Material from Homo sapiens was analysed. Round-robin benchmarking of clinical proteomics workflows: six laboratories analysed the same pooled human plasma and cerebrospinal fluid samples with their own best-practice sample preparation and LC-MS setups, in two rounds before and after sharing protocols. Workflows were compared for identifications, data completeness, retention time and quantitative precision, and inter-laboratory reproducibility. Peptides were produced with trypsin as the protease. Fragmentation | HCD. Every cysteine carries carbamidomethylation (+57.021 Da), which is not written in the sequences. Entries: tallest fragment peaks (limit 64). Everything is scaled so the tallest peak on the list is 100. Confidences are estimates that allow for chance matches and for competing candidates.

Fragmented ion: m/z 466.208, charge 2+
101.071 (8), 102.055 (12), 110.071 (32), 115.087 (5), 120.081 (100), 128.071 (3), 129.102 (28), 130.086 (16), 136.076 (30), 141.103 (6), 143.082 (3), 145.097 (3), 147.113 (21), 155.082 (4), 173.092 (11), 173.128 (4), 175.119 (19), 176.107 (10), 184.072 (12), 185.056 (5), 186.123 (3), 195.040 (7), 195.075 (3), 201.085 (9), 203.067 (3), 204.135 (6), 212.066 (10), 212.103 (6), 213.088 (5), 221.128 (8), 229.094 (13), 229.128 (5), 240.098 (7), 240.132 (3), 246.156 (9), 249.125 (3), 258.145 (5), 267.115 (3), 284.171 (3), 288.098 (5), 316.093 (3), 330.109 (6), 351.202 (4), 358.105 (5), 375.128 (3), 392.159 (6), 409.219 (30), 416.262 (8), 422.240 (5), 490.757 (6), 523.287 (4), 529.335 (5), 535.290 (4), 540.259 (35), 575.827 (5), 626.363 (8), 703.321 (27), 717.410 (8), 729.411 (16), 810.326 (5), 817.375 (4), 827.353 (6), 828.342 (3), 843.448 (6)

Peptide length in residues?
It contains 7 residues.

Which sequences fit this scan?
{"NNYMYAR": "firm, 99%"}

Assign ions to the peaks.
136.08: Y immonium, 175.12: y1, 212.07: b2-NH3, 229.09: b2, 229.13: y2-NH3, 246.16: y2, 375.13: b3-NH3, 392.16: b3, 409.22: y3, 540.26: y4, 703.32: y5, 817.38: y6

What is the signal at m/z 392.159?
Ion b3 is the peak at m/z 392.159: the first 3 residues (NNY), charge 1+.

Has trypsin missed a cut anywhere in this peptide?
No, none.